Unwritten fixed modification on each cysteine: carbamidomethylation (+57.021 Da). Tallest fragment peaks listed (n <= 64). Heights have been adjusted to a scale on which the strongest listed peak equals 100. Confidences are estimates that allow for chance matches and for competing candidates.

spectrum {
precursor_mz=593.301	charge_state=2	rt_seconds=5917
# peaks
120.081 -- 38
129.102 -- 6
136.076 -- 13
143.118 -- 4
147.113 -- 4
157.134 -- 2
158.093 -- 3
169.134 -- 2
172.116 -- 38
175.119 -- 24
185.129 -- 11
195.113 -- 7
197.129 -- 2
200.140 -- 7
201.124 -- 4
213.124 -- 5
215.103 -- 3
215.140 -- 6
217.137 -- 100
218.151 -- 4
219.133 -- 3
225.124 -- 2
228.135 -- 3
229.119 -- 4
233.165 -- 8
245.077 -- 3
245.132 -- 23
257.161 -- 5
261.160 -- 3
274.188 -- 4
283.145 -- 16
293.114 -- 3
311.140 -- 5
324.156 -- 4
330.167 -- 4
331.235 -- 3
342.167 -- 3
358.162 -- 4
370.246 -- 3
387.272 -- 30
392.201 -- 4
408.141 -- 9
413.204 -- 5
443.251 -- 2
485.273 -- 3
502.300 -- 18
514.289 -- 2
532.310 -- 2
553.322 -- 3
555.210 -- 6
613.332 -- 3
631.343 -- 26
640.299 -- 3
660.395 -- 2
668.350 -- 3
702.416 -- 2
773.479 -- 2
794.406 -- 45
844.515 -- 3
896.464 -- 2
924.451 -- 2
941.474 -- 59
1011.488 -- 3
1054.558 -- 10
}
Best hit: MLFYEDLVR
ID confidence: 0.99
Mods: none
Share of listed intensity explained: 76%
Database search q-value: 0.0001
Protein: Uncharacterized protein (HMPREF0397_1607, D5REH2)
Organism: Fusobacterium nucleatum
Order not fixed by the main ion series: none
Fragment ions: 120.081 [imm. F] | 136.076 [imm. Y] | 158.093 [y1-NH3] | 175.119 [y1] | 201.124 [internal DL-CO] | 217.137 [a2] | 229.119 [internal DL] | 233.165 [internal LF-CO] | 245.077 [internal ED] | 245.132 [b2] | 257.161 [y2-NH3] | 261.160 [internal LF] | 274.188 [y2] | 283.145 [internal FY-CO] | 293.114 [internal YE] | 311.140 [internal FY] | 358.162 [internal EDL] | 370.246 [y3-NH3] | 387.272 [y3] | 392.201 [b3] | 408.141 [internal YED] | 485.273 [y4-NH3] | 502.300 [y4] | 555.210 [internal FYED] | 613.332 [y5-H2O] | 631.343 [y5] | 794.406 [y6] | 924.451 [y7-NH3] | 941.474 [y7] | 1011.488 [b8] | 1054.558 [y8]

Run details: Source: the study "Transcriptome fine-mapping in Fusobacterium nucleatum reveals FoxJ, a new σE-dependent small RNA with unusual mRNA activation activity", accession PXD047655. Source species: Fusobacterium nucleatum subsp. nucleatum ATCC 23726. Experimental condition: strain: ATCC 23726; material: cells; genome: NZ_CP028109.1. Cleavage enzyme: trypsin. Which instrument and fragmentation? Orbitrap Fusion and HCD.